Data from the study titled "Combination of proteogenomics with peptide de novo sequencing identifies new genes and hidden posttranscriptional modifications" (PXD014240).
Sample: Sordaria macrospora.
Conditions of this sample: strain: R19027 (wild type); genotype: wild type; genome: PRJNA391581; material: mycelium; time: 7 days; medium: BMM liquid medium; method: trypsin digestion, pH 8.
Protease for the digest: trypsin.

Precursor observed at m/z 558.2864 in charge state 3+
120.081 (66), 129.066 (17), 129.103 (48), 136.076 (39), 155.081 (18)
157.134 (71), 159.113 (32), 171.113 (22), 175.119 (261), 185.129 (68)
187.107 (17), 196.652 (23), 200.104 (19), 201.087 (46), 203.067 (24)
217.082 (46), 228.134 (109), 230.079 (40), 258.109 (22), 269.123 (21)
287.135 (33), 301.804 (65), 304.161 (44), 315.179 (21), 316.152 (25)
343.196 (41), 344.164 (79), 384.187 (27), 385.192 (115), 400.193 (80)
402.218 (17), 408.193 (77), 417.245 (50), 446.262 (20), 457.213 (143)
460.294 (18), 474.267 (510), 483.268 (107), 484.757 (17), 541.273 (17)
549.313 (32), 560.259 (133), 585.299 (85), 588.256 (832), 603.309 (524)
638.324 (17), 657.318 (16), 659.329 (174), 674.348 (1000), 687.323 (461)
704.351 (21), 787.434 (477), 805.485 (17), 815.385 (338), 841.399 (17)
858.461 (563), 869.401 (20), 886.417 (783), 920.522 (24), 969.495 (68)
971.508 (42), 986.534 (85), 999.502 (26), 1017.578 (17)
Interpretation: RQDGMVQALAEGLER
Assignment confidence: 99%
Molecular formula: C68H117N23O24S | Calculated monoisotopic mass: 1671.8363 Da | Mass error: +0.7 ppm | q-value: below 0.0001 | Protein match: COP9 signalosome complex subunit 4 (SMACR_00307, A0A8S9A4J9) | Organism: Sordaria macrospora | Neutral mass: 1671.837 Da | Residues the ladder does not order: R1-D3
Annotated peaks: 157.134 int. AL-CO, 171.113 int. GL, 175.119 y1, 185.129 int. AL, 200.104 int. QA, 201.087 int. AE, 228.134 int. VQ, 258.109 int. AEG, 287.135 y2-NH3, 304.161 y2, 344.164 b6²⁺, 400.193 b3, 408.193 b7²⁺, 417.245 y3, 457.213 b4, 474.267 y4, 484.757 y9-H2O²⁺, 560.259 a5, 585.299 y5-H2O, 588.256 b5, 603.309 y5, 657.318 y6-NH3, 659.329 a6, 674.348 y6, 687.323 b6, 787.434 y7, 815.385 b7, 858.461 y8, 869.401 b8-NH3, 886.417 b8, 969.495 y9-NH3, 971.508 a9, 986.534 y9, 999.502 b9